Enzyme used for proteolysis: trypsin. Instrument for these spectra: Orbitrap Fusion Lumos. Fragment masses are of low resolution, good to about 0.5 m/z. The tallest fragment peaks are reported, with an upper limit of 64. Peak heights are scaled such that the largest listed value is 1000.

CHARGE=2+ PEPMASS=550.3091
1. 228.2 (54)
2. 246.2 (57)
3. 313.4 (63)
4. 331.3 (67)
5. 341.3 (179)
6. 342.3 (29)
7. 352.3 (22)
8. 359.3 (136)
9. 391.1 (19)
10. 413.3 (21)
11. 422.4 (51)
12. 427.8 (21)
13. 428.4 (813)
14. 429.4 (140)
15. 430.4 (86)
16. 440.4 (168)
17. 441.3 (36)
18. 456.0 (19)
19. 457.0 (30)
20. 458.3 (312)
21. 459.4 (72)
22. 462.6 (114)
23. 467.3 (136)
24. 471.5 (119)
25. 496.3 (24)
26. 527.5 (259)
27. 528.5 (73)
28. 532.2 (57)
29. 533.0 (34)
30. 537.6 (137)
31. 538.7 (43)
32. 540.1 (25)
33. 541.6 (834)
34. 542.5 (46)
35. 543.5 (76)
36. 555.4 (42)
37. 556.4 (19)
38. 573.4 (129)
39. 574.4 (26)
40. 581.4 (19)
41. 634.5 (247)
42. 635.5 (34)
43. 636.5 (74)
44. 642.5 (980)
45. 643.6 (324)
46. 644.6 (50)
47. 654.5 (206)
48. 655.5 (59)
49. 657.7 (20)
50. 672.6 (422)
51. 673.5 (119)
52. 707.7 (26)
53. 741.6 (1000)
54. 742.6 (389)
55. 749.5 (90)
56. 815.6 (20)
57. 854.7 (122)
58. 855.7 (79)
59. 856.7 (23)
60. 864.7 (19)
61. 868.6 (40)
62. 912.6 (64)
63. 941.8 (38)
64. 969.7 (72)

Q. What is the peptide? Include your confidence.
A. TGSIVDVPVGR (firm)

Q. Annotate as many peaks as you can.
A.
| m/z | ion |
|---|---|
| 228.2 | b3-H2O+ |
| 246.2 | b3+ |
| 341.3 | b4-H2O+ |
| 359.3 | b4+ |
| 428.4 | y4+ |
| 429.4 | y4+ 13C |
| 440.4 | b5-H2O+ |
| 441.3 | b5-H2O+ 13C |
| 458.3 | b5+ |
| 459.4 | b5+ 13C |
| 462.6 | y9-H2O++ |
| 471.5 | y9++ |
| 527.5 | y5+ |
| 528.5 | y5+ 13C |
| 541.6 | prec-H2O++ |
| 555.4 | b6-H2O+ |
| 556.4 | b6-H2O+ 13C |
| 573.4 | b6+ |
| 574.4 | b6+ 13C |
| 642.5 | y6+ |
| 643.6 | y6+ 13C |
| 654.5 | b7-H2O+ |
| 655.5 | b7-H2O+ 13C |
| 672.6 | b7+ |
| 673.5 | b7+ 13C |
| 741.6 | y7+ |
| 742.6 | y7+ 13C |
| 854.7 | y8+ |
| 855.7 | y8+ 13C |
| 868.6 | b9+ |
| 941.8 | y9+ |

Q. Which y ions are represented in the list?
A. y4, y5, y6, y7, y8 and y9.

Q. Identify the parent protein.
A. ATP synthase subunit alpha (atp1, F2YIA2), residues 94 to 104.

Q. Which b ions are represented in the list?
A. b3, b4, b5, b6, b7 and b9.